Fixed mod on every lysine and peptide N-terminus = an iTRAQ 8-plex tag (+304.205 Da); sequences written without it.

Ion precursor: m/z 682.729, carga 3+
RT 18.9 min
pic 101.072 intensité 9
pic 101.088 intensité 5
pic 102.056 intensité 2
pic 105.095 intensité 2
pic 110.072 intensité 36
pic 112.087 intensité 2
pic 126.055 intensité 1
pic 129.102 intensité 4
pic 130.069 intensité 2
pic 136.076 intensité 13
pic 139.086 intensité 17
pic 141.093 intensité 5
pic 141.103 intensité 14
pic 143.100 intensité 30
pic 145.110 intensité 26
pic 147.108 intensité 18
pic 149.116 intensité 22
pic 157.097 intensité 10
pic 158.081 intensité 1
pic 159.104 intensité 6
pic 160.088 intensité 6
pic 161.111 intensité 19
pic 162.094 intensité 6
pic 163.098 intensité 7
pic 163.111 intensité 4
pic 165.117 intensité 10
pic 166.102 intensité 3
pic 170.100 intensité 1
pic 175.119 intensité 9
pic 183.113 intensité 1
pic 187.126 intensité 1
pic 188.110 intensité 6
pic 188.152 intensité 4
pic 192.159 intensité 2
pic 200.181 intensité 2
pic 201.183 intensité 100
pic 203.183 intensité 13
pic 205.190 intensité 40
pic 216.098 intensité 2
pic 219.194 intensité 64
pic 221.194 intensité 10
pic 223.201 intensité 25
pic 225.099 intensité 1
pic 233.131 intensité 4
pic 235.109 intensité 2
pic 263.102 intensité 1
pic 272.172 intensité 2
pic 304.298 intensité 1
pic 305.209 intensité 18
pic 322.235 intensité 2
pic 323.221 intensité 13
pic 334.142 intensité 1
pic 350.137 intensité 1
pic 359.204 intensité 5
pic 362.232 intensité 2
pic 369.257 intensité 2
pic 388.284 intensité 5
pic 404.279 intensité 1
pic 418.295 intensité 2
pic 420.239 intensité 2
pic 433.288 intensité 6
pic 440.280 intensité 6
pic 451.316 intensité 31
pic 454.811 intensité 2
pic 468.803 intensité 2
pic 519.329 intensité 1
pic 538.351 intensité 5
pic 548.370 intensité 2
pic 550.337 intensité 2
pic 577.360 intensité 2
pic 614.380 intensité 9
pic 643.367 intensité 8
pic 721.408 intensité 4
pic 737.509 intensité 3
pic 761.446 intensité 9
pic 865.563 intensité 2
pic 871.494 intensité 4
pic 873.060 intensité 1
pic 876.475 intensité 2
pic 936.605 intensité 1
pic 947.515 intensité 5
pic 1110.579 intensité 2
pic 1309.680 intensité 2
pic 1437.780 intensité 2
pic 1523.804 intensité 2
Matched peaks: 451.316 [y1], 305.209 [intact tag], 136.076 [immonium Y], 614.380 [y2], 101.072 [immonium Q], 761.446 [y3], 643.367 [b6^2], 433.288 [b2^2], 947.515 [y5], 737.509 [b1], 1110.579 [y6], 876.475 [y4], 468.803 [b3^2], 369.257 [b1^2], 550.337 [b4^2], 865.563 [b2], 1309.680 [y8], 936.605 [b3]
Peptide call: KQAYADFYK
Conf.: 0.90
Mods: only the fixed ones; Chemical formula: C75[13C]21H148N21[15N]3O24; Intensity explained: 17%; Bond coverage: 8 of 8; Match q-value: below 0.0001; Protein: Cytochrome c oxidase subunit 6C (A0A3Q1G1L1); Residues: 43-51; Protein's organism: Acanthochromis polyacanthus; Precursor neutral mass: 2045.165 Da; Residues the ladder does not order: none

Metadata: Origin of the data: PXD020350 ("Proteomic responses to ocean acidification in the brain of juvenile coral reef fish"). organism=Acanthochromis polyacanthus. Experimental condition: material: whole brain; time: juvenile, 5 weeks old; extract: protein, tryptic peptides, SCX fractionated; mixed channels: control and elevated CO2 (short-term, long-term, inter-generational) for sensitive and tolerant parental phenotypes. Proteins were subjected to digestion with trypsin. Mass spectrometer: Q Exactive HF.